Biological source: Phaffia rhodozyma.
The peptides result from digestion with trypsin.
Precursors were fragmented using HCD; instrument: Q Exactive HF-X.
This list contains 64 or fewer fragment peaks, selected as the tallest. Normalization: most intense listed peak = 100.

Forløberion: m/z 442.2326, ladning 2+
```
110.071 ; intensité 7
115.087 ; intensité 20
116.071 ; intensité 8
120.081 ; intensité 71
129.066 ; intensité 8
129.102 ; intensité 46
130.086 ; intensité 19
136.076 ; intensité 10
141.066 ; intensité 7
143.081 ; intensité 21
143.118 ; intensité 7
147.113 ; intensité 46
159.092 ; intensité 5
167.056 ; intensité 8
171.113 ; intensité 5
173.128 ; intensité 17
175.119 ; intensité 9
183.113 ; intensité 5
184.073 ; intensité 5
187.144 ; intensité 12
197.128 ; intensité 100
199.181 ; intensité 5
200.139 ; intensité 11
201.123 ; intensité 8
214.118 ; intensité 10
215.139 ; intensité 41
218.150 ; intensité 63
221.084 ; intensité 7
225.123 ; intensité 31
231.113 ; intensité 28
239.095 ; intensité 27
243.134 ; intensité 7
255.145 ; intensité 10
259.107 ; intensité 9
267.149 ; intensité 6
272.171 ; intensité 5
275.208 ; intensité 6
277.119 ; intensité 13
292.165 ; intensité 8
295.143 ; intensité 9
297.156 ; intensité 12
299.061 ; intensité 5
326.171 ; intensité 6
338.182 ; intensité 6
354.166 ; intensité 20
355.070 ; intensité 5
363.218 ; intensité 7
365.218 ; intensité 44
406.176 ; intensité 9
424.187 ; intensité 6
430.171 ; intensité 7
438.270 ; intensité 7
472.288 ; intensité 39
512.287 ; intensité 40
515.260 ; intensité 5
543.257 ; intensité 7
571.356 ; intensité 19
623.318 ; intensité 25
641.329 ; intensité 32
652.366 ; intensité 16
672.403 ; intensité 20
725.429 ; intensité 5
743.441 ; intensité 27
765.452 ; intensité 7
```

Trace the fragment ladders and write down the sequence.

Charge 2+ and m/z 442.2326 put the neutral mass of the precursor at 882.451 Da.

Series: y; read from: C-terminus; start: water plus a proton (19.018):
y1 147.113: +128.095 = K
y2 218.150: +71.037 = A
y3 365.218: +147.068 = F
y4 512.287: +147.069 = F
y5 641.329: +129.042 = E
What remains between the final y ion and the whole peptide (MH+)? 242.13 = a gap (could be E + L/I, or K + N, in either order)

What the steps support is (242.13 Da)EFFAK; they leave the rest open.

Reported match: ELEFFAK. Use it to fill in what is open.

EL accounts for the 242.13 gap (calc. 242.127).
Its calculated mass is 882.449 Da, and the precursor gives 882.451.

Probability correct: 0.99
Annotated peaks:
y(1) 147.113
y(2) 218.150
y(3) 365.218
y(4) 512.287
y(5) 641.329
b(2) 243.134
y(1)-H2O 129.102
y(1)-NH3 130.086
y(2)-H2O 200.139
y(2)-NH3 201.123
y(5)-H2O 623.318
b(2)-H2O 225.123
b(3)-H2O 354.166
a(2) 215.139
EFF-H2O internal 406.176
EFF internal 424.187
Imm-F 120.081